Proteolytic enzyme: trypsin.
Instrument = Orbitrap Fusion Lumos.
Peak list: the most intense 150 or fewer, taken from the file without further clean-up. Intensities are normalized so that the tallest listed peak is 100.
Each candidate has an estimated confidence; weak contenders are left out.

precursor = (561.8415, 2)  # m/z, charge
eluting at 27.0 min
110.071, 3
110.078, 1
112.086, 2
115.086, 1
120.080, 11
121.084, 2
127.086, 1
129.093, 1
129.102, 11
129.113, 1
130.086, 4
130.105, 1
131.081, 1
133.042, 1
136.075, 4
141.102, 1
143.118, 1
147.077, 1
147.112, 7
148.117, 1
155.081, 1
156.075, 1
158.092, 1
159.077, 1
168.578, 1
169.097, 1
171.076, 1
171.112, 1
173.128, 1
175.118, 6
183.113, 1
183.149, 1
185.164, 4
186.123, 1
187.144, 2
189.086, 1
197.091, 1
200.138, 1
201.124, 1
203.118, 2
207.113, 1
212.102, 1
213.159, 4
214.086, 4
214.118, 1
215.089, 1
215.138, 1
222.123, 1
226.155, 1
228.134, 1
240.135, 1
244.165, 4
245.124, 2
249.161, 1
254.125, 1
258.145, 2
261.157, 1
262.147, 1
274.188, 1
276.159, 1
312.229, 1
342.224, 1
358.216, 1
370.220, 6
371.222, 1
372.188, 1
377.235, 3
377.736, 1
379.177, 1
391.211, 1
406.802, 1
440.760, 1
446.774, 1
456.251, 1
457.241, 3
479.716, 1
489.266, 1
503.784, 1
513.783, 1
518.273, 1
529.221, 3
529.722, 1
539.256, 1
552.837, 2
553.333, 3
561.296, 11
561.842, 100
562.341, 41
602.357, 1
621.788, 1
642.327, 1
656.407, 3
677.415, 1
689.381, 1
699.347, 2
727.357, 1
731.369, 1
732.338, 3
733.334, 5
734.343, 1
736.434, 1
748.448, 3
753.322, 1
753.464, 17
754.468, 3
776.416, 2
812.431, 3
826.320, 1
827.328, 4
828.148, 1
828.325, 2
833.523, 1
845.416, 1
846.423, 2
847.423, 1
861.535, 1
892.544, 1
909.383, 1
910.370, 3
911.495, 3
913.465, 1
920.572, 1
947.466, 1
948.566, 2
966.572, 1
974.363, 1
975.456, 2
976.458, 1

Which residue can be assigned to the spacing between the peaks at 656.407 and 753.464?
The residue matching the gap of 97.057 is proline (P), residue mass 97.053.

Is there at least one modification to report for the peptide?
None to report.

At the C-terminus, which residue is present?
Arginine, i.e. R.

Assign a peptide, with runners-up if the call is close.
1. VNRPPIALSR [98%]

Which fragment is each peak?
| m/z | ion |
|---|---|
| 112.086 | immonium R-NH3 |
| 129.113 | immonium R |
| 158.092 | y_1-NH3+ |
| 175.118 | y_1+ |
| 186.123 | a_2+ |
| 197.091 | b_2-NH3+ |
| 214.118 | b_2+ |
| 245.124 | y_2-NH3+ |
| 262.147 | y_2+ |
| 342.224 | a_3+ |
| 370.220 | b_3+ |
| 371.222 | b_3+ isotope |
| 377.235 | y_7++ |
| 377.736 | y_7++ isotope |
| 446.774 | y_8-NH3++ |
| 552.837 | precursor-H2O++ |
| 553.333 | precursor-NH3++ |
| 561.842 | precursor++ |
| 562.341 | precursor++ isotope |
| 656.407 | y_6+ |
| 677.415 | b_6+ |
| 736.434 | y_7-NH3+ |
| 748.448 | b_7+ |
| 753.464 | y_7+ |
| 754.468 | y_7+ isotope |
| 861.535 | b_8+ |
| 892.544 | y_8-NH3+ |
| 920.572 | a_9+ |
| 948.566 | b_9+ |

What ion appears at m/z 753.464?
Identity of m/z 753.464: y_7+ - the last 7 residues (PPIALSR), charge 1+.

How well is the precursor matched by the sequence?
The calculated m/z comes out at 561.8407, for an error of +1.4 ppm.

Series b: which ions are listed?
b2, b3, b6, b7, b8 and b9.